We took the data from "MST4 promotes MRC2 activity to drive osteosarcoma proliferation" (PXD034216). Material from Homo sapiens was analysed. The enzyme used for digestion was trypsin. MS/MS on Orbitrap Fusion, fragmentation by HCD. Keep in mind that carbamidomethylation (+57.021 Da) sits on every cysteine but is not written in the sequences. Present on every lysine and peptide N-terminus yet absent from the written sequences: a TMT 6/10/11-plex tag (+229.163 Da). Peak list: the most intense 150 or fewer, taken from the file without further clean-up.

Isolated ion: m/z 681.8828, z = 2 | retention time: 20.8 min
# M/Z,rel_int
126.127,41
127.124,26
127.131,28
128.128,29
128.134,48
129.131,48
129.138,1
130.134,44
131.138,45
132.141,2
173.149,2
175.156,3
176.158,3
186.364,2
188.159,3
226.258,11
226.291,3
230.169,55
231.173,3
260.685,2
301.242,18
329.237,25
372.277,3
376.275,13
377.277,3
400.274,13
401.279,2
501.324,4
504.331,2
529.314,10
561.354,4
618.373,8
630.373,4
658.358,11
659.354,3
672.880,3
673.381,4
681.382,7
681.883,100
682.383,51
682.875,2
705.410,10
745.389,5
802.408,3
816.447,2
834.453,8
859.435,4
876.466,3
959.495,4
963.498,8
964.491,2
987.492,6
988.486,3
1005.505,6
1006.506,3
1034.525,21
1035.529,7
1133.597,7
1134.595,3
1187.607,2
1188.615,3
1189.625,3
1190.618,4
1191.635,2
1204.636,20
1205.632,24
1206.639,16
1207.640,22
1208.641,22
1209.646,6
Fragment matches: {"376.275": "y1+ +K", "504.331": "y2+ +Q", "561.354": "y3+ +G", "618.373": "y4+ +G", "705.410": "y5+ +S", "834.453": "y6+ +E", "963.498": "y7+ +E", "1034.525": "y8+ +A", "329.237": "b1+ +V", "400.274": "b2+ +A", "529.314": "b3+ +E", "658.358": "b4+ +E", "745.389": "b5+ +S", "802.408": "b6+ +G", "859.435": "b7+ +G", "987.492": "b8+ +Q", "816.447": "y6-H2O+", "301.242": "a1+", "372.277": "a2+", "501.324": "a3+", "959.495": "a8+", "672.880": "parent-H2O++", "681.883": "parent++", "230.169": "tag ion", "126.127": "tag reporter", "127.124": "tag reporter", "127.131": "tag reporter", "128.128": "tag reporter", "128.134": "tag reporter", "129.131": "tag reporter", "129.138": "tag reporter", "130.134": "tag reporter", "131.138": "tag reporter", "132.141": "tag reporter isotope", "231.173": "tag ion isotope", "377.277": "y1+ isotope", "401.279": "b2+ isotope", "673.381": "parent-H2O++ isotope", "682.383": "parent++ isotope", "1035.529": "y8+ isotope"}
Possible sequences: {"VAEESGGQK": "near certain"}
Modifications: only the fixed ones
Elemental formula: C52[13C]8H101N13[15N]2O20
Calculated monoisotopic mass: 1361.7556 Da
Precursor mass error: -3.4 ppm
Intensity explained: 79%
Bond coverage: 8 of 8
Source protein: Proliferation marker protein Ki-67 (MKI67, P46013)
Taxon: Homo sapiens
Precursor neutral mass: 1361.751 Da